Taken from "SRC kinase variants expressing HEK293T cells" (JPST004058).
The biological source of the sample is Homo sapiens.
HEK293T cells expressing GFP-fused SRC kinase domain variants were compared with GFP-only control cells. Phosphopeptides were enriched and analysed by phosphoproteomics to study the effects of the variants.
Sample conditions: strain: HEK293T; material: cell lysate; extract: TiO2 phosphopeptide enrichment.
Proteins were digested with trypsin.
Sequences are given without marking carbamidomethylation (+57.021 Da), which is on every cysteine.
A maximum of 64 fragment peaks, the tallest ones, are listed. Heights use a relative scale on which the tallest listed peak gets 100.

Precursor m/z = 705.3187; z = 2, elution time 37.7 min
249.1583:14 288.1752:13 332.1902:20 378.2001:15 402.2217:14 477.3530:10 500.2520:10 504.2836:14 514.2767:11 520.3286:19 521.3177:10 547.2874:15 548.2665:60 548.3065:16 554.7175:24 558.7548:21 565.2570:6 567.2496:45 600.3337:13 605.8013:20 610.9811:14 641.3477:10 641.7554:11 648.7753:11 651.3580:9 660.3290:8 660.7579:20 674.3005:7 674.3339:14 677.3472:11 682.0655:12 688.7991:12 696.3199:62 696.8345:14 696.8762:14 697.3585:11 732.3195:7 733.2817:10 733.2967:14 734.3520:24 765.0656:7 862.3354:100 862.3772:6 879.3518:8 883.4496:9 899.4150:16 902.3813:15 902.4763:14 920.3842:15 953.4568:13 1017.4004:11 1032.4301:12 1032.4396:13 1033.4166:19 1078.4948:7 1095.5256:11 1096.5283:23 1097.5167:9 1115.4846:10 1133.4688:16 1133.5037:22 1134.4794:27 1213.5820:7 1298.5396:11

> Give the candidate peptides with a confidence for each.
LYTGLEY(ph)DLSR (very strong, 99%)

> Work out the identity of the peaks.
y5+ 733.30; y6+ 862.34; y8+ 1032.44; y9+ 1133.50; y9++ 567.25; y10++ 648.78; b3+ 378.20; b5+ 548.31; b6+ 677.35; b7+ 920.38; y9-H2O+ 1115.48; b7-H2O+ 902.38; b8-H2O+ 1017.40; a2+ 249.16; parent-H2O++ 696.32

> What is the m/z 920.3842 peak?
The signal at m/z 920.3842 is annotated b7+: the first 7 residues (LYTGLEY), charge 1+.

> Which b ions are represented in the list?
b3, b5, b6 and b7.

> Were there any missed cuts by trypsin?
Missed cleavages: none.

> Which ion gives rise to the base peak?
It is y6+ at m/z 862.3354: the last 6 residues (EYDLSR), charge 1+.